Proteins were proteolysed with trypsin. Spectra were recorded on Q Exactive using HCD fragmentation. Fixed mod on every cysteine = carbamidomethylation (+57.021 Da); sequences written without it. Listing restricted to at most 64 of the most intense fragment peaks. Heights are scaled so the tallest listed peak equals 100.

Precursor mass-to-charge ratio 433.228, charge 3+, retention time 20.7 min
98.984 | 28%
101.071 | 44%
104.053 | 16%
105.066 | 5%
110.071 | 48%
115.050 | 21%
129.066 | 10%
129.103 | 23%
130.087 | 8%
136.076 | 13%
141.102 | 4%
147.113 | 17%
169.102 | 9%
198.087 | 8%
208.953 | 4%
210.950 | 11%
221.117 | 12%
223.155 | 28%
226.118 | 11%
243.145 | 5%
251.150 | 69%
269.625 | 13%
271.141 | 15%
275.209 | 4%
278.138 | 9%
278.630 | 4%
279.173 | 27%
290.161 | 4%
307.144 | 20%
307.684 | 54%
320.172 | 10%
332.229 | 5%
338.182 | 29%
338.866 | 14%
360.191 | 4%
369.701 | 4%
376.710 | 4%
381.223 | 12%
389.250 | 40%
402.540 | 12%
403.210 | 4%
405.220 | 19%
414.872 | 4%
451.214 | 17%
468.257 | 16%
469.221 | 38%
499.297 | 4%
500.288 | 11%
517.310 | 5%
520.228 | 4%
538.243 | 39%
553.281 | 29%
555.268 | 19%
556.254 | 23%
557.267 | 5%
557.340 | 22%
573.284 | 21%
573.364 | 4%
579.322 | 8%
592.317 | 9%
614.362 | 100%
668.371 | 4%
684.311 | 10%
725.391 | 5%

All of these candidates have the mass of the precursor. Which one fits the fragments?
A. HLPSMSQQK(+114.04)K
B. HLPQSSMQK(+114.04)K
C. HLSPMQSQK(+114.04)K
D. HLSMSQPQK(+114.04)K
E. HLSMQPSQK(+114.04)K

D
Matching b and y ions: 4 for A, 4 for B, 5 for C, 11 for D and 6 for E.

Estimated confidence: high, 99%
Peak assignments: 101.071 = immonium Q, 104.053 = immonium M, 110.071 = immonium H, 129.103 = y1-H2O, 130.087 = y1-NH3, 147.113 = y1, 223.155 = a2, 226.118 = int QP, 251.150 = b2, 269.625 = b5-H2O^2, 278.630 = b5^2, 307.684 = y4^2, 320.172 = b3-H2O, 338.182 = b3, 389.250 = y2, 451.214 = b4-H2O, 468.257 = int PQK(+114.04), 469.221 = b4, 499.297 = y3-H2O, 517.310 = y3, 538.243 = b5-H2O, 556.254 = b5, 614.362 = y4, 684.311 = b6, 725.391 = y5-NH3